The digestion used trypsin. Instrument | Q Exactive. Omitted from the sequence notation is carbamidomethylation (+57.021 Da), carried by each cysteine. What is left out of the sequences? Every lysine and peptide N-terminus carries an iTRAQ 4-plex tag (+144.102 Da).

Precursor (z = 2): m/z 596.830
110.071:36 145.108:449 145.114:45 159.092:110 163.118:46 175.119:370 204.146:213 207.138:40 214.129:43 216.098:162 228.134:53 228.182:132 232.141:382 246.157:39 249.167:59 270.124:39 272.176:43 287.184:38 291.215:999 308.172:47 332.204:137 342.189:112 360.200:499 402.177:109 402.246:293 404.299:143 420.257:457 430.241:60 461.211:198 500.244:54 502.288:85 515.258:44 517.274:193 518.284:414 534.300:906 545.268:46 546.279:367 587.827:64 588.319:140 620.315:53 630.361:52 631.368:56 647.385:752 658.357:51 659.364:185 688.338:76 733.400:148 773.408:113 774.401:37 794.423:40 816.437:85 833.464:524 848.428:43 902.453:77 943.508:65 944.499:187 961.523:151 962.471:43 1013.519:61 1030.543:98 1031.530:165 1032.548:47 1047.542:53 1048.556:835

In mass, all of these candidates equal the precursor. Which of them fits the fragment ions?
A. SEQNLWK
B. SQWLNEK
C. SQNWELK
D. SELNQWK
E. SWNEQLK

B, i.e. SQWLNEK. The matched b and y ions number 4 for A, 12 for B, 7 for C, 6 for D and 5 for E.

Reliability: almost certain, 99%
Peak annotations:
mz,ion
145.11,intact tag
159.09,W immonium
204.15,a1
228.13,int(LN)
232.14,b1
291.22,y1
332.20,a2
342.19,b2-H2O
360.20,b2
402.25,y2-H2O
420.26,y2
517.27,y3-NH3
518.28,a3
534.30,y3
546.28,b3
587.83,precursor-H2O++
588.32,precursor-NH3++
630.36,y4-NH3
631.37,a4
647.39,y4
659.36,b4
773.41,b5
816.44,y5-NH3
833.46,y5
902.45,b6
943.51,y6-H2O
944.50,y6-NH3
961.52,y6